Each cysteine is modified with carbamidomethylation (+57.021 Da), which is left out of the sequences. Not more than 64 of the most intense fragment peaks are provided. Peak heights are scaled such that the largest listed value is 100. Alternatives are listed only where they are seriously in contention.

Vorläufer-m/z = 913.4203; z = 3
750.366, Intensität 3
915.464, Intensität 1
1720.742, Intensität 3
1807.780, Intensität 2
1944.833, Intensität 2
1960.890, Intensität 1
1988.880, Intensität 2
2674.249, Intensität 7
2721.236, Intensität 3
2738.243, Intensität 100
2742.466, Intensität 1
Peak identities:
y6+ 750.366
y14+ 1720.742
y15+ 1807.780
y16+ 1944.833
b17+ 1988.880
a17+ 1960.890
prec+ 2738.243
Candidates:
1. [Gln->pyro-Glu]-QTAHFLLHSPGM[Oxidation]SVCWHPEETFK, 60%

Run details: The sample comes from Mus musculus. Sample details: treatment: proximity-dependent biotinylation of Lima1 interactors; extract: anti-biotin antibody enrichment of biotinylated peptides. enzyme=trypsin. Which instrument? timsTOF Pro. The software merged each recognised isotope cluster into one peak at charge 1.